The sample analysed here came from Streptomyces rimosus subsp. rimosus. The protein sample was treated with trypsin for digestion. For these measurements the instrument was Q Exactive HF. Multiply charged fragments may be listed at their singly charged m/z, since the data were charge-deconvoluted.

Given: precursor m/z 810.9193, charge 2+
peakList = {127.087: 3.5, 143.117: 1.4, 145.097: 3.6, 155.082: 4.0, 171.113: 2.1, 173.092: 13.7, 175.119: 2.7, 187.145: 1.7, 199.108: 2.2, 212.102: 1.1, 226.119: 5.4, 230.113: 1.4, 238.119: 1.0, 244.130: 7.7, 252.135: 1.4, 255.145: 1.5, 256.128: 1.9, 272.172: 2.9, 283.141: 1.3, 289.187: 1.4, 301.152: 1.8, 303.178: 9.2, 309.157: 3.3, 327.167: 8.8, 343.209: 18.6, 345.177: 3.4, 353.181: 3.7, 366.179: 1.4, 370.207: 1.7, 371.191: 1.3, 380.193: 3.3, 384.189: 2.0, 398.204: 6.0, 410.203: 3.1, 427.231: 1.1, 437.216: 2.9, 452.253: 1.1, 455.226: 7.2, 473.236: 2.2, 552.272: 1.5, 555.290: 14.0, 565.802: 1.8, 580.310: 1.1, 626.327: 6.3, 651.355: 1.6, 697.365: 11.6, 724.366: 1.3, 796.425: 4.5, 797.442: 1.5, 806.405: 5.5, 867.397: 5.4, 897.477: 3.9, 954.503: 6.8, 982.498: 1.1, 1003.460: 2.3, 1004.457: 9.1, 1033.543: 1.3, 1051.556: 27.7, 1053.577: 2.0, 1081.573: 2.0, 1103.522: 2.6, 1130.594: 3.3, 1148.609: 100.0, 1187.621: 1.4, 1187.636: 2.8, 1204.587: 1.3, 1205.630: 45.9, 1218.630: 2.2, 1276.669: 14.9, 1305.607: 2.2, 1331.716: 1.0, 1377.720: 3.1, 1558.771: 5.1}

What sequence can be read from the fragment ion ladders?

With m/z 810.9193 and charge 2+, the precursor has a neutral mass of 1619.824 Da.

y-ion series, C-terminus onward, starting at 19.018 (water plus a proton):
y1 175.119: +156.101 = R
y2 272.172: +97.053 = P
y3 343.209: +71.037 = A
y5 555.290: +212.081 = a gap that fits D + P (order open)
y6 626.327: +71.037 = A
y7 697.365: +71.038 = A
y8 796.425: +99.060 = V
y9 897.477: +101.052 = T
y10 954.503: +57.026 = G
y11 1051.556: +97.053 = P
y12 1148.609: +97.053 = P
y13 1205.630: +57.021 = G
y14 1276.669: +71.039 = A
y15 1377.720: +101.051 = T
Whole peptide (MH+) minus the last y ion: 243.11 = a gap that fits D + K, or G + W (order open)

b series read N-terminus first; origin at a proton (1.007):
b2 173.092: +172.085 = a gap that fits A + T (order open)
b3 244.130: +71.038 = A
b4 345.177: +101.047 = T
b 473.236: +128.059 = a gap that fits Q, or A + G (order open)
b 724.366: +251.130 = a gap, not read here

The steps fix (172.085 Da)ATAGPPGTVAA(212.081 Da)APR, where a mass stands for residues that they leave open.

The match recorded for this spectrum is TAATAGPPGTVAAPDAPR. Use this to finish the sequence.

Gap 172.085 -> TA (172.085)
Gap 212.081 -> PD (212.080)
Peptide mass: 1619.827 Da (calculated).

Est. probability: 99%
Explained peaks: [(143.117, "int VA-CO"), (145.097, "a2"), (155.082, "b2-H2O"), (171.113, "int VA"), (173.092, "b2"), (175.119, "y1"), (212.102, "int TAG-H2O"), (226.119, "b3-H2O"), (230.113, "int TAG"), (238.119, "int PGT-H2O"), (244.130, "b3"), (252.135, "int GPP"), (255.145, "y2-NH3"), (256.128, "int PGT"), (272.172, "y2"), (301.152, "int ATAG"), (309.157, "int GPPG"), (327.167, "b4-H2O"), (343.209, "y3"), (345.177, "b4"), (353.181, "int PPGT"), (398.204, "b5-H2O"), (452.253, "int PPGTV"), (455.226, "b6-H2O"), (473.236, "b6"), (555.290, "y5"), (565.802, "y12-H2O^2+"), (626.327, "y6"), (697.365, "y7"), (724.366, "b9"), (796.425, "y8"), (897.477, "y9"), (954.503, "y10"), (1033.543, "y11-H2O"), (1051.556, "y11"), (1130.594, "y12-H2O"), (1148.609, "y12"), (1187.621, "y13-H2O"), (1205.630, "y13"), (1276.669, "y14"), (1377.720, "y15")]